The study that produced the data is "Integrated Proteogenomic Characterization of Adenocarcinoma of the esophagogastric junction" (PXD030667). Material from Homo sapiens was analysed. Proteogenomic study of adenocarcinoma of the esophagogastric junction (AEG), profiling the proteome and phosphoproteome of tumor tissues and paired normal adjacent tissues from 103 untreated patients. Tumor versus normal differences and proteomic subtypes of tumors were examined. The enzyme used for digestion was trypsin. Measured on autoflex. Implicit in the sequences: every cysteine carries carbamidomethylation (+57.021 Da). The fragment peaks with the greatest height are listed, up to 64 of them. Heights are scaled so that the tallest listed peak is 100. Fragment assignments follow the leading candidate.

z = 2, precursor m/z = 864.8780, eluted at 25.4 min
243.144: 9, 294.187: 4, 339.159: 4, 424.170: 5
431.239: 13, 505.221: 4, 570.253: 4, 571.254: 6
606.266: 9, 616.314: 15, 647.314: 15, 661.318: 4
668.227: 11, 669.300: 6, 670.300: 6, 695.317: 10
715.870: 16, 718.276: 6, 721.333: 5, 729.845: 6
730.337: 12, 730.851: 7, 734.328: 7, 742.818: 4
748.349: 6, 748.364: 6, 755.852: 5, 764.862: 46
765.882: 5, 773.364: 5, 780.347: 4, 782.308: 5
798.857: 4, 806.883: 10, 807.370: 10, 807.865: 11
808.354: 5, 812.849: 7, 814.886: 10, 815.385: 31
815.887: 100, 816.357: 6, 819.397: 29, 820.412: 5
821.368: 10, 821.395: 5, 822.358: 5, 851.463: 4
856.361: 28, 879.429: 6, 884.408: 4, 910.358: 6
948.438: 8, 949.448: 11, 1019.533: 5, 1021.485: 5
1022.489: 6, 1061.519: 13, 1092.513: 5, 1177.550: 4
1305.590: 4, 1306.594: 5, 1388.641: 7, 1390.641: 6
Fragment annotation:
b2 243.144
y3 431.239
b5-H3PO4 570.253
y5 647.314
b5 668.227
b12-H3PO4^2 669.300
y6 748.364
y13-H2O^2 798.857
y13^2 807.865
precursor-H3PO4^2 815.887
y7 819.397
precursor-NH3^2 856.361
b7 910.358
y8 948.438
y9 1061.519
y11 1305.590
y11 iso1 1306.594
y12-H3PO4 1388.641
Putative peptide: NKT[+79.9663]EDLEATSEHFK (99%)
Modified residues: phosphorylation on T3
Chemical formula: C70H110N19O30P
Monoisotopic mass: 1727.7404 Da
Share of listed intensity explained: 43%
Neutral mass: 1727.741 Da
Residues the ladder does not order: E4-D5, S10-E11, H12-K14